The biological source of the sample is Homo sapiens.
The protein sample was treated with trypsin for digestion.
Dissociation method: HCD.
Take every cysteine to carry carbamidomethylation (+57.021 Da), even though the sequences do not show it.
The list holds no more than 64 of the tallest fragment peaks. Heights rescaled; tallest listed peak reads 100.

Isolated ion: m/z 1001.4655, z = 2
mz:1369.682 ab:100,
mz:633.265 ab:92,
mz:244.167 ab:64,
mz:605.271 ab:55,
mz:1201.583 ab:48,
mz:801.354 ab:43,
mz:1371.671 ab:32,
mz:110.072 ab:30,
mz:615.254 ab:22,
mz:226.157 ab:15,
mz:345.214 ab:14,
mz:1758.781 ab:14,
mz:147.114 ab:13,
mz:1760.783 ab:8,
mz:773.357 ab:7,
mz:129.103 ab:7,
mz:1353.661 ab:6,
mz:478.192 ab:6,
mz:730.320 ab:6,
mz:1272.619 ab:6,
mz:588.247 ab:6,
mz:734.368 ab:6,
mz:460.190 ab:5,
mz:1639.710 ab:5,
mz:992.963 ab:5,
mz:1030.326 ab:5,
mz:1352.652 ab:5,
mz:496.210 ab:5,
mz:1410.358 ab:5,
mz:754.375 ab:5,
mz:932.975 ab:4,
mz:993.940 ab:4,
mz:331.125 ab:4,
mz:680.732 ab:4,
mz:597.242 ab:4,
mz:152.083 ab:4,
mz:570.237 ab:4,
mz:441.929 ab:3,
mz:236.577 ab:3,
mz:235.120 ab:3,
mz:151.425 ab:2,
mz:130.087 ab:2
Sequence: SSSSFHPAPGNAQSSSQTPK
Reliability: 0.90
Lower-ranked matches: -
PTMs: none
Molecular formula: C83H128N26O32
Calculated mass: 2000.9188 Da
Matched intensity: 86%
Cleavages seen: 8 of 19
Source protein: Interleukin-4 receptor subunit alpha (IL4R, P24394)
Residues: 791-810
Organism: Homo sapiens
Measured neutral mass: 2000.916 Da
Order not fixed by the main ion series: S1-F5, P9-Q13, S14-Q17
Annotated peaks: H immonium = 110.072 | y1-H2O = 129.103 | y1-NH3 = 130.087 | y1 = 147.114 | y2-H2O = 226.157 | internal HP = 235.120 | y2 = 244.167 | b4-H2O = 331.125 | y3 = 345.214 | b5-H2O = 478.192 | b5 = 496.210 | a6 = 605.271 | b6-H2O = 615.254 | b6 = 633.265 | b7 = 730.320 | y7 = 734.368 | a8 = 773.357 | b8 = 801.354 | prec-NH3++ = 992.963 | y12 = 1201.583 | y13 = 1272.619 | y14-NH3 = 1352.652 | y14-NH3 isotope = 1353.661 | y14 = 1369.682 | b17-H2O = 1639.710 | b18 = 1758.781